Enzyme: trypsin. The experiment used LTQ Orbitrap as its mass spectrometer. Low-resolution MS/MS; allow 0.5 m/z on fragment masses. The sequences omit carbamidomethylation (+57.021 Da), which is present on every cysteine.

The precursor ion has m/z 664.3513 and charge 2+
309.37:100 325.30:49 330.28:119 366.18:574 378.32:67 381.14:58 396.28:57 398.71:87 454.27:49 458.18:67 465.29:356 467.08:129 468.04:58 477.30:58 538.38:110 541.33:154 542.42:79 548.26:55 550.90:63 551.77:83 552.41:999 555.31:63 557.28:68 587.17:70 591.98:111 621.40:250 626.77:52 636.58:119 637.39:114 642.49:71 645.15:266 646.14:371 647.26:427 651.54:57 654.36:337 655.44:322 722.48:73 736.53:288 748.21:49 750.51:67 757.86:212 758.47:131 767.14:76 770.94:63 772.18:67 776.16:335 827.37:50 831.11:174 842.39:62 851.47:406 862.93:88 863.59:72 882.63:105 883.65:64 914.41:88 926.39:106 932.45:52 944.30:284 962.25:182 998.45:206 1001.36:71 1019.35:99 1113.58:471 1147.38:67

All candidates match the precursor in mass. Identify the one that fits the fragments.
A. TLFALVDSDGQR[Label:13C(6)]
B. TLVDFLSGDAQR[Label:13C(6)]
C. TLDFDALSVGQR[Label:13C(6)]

C, sequence TLDFDALSVGQR[Label:13C(6)].

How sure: secure, 99%
Annotated peaks: y2 at 309.37; b3 at 330.28; y3 at 366.18; y4 at 465.29; b4 at 477.30; y5 at 552.41; y10++ at 557.28; b6-H2O at 645.15; y7 at 736.53; b7-H2O at 758.47; b7 at 776.16; y8 at 851.47; b8 at 863.59; b9 at 962.25; y9 at 998.45; b10-H2O at 1001.36; b10 at 1019.35; y10 at 1113.58; b11 at 1147.38